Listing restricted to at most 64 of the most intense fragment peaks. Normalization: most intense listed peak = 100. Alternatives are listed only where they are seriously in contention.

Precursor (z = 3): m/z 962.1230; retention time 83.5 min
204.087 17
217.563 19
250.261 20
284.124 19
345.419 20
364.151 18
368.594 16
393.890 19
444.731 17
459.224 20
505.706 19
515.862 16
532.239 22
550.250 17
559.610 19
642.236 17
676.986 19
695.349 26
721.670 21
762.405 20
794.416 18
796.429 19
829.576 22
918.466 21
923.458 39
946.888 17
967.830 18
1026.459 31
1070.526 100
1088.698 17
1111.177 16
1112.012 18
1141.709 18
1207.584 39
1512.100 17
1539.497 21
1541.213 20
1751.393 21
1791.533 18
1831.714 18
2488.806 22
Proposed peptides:
- SVFDTIGISHQC[Carbamidomethyl]GQFHFEVNYGSVR: 90%
Modified residues: carbamidomethylation on C12
Intensity explained: 34%
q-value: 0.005
Order not shown by the fragments: S1-T5, I6-I8, S9-F15, N20-R25
Marked peaks: y6 = 695.35 | y7 = 794.42 | y8 = 923.46 | y9 = 1070.53 | y10 = 1207.58 | y17^2 = 1026.46 | b5 = 550.25 | b5-H2O = 532.24 | int. FDT = 364.15

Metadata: The protease here was trypsin. Instrument of acquisition: Q Exactive.